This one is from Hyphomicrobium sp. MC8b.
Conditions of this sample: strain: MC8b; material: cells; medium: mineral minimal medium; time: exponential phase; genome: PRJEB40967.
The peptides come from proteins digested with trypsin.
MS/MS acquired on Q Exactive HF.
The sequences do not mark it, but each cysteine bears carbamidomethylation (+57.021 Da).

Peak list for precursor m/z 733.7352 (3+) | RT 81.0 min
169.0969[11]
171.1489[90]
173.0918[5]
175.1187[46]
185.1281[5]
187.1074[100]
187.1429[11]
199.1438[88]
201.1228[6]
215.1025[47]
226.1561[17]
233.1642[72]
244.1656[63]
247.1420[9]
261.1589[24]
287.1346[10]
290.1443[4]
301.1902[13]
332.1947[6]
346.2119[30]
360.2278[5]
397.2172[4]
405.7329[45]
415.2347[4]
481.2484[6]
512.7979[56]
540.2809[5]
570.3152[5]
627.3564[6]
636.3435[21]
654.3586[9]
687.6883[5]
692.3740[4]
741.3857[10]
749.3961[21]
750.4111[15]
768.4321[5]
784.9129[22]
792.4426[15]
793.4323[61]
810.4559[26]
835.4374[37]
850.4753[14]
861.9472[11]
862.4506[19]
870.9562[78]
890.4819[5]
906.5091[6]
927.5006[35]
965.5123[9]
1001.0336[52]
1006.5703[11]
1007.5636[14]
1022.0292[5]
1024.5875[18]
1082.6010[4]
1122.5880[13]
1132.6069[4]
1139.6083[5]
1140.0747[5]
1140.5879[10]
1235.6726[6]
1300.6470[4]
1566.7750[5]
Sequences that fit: {"VVFIATANMLDTIPGPLRDR": 0.99}
PTMs: none
Chemical formula: C98H163N27O28S
Theoretical neutral mass: 2198.1882 Da
Share of listed intensity explained: 71%
Observed mass: 2198.184 Da
Order taken from the database: M9-L10, T12-I13, P14-R18
Peak labels:
171.15 → a2
173.09 → int. AT
175.12 → y1
185.13 → int. IA
199.14 → b2
233.16 → int. FI-CO
247.14 → int. VF
261.16 → int. FI
287.13 → int. TAN
290.14 → y2
332.19 → int. FIA
346.21 → b3
360.23 → int. VFI
397.22 → y7-NH3^2
405.73 → y7^2
512.80 → y9^2
570.32 → y10^2
636.34 → int. PGPLRD
692.37 → y12^2
749.40 → y13^2
784.91 → y14^2
792.44 → y7-H2O
793.43 → y7-NH3
810.46 → y7
835.44 → y15^2
861.95 → y16-H2O^2
862.45 → y16-NH3^2
870.96 → y16^2
906.51 → y8-NH3
927.50 → y17^2
1001.03 → y18^2
1006.57 → y9-H2O
1007.56 → y9-NH3
1024.59 → y9
1122.59 → y10-NH3
1139.61 → y10
1235.67 → y11-NH3